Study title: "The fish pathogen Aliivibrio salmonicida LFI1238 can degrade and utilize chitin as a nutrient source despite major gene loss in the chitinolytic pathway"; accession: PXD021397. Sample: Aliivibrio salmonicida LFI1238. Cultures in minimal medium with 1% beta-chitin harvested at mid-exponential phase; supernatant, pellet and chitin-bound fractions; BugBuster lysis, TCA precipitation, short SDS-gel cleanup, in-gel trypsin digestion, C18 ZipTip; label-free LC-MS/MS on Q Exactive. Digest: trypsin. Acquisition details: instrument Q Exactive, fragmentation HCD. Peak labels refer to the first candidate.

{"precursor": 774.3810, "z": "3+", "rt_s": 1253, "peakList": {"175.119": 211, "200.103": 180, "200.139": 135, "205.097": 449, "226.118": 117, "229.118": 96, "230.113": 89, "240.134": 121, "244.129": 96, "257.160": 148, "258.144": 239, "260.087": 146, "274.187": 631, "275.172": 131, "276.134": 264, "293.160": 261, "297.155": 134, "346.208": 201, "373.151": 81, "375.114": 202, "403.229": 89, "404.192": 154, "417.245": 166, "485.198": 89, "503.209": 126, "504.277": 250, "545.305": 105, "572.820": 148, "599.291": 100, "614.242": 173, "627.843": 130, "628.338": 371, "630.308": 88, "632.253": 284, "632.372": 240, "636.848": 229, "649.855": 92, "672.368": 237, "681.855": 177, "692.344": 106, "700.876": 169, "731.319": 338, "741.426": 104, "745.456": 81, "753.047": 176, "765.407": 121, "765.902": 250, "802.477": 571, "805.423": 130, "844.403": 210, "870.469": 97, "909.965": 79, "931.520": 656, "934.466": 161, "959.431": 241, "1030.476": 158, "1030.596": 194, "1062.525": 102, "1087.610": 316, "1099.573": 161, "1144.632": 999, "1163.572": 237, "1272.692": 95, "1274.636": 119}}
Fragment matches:
  275.172 y2
  346.208 y3
  417.245 y4
  545.305 y5
  692.344 y6
  805.423 y7
  934.466 y8
  1062.525 y9
  1163.572 y10
  681.855 y12(2+)
  909.965 y16(2+)
  260.087 b3
  375.114 b4
  503.209 b5
  632.253 b6
  731.319 b7
  844.403 b8
  959.431 b9
  1030.476 b10
  630.308 b12(2+)
  257.160 y2-18
  258.144 y2-17
  628.338 y6-64
  741.426 y7-64
  870.469 y8-64
  1099.573 y10-64
  1274.636 y11-17
  649.855 y12-64(2+)
  485.198 b5-18
  614.242 b6-18
  753.047 precursor-64(3+)
Top candidate: SGDDKEVIDAKTQELM(ox)QAAQK 99%
Formula: C95H161N27O38S
Precursor error: -0.2 ppm
Intensity explained: 40%
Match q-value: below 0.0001
Protein match: Chaperone protein DnaK (dnaK, B6EKA1)
Residues: 576-596
Taxon: Aliivibrio salmonicida
Observed mass: 2320.121 Da
Order taken from the database: S1-D3, Q20-K21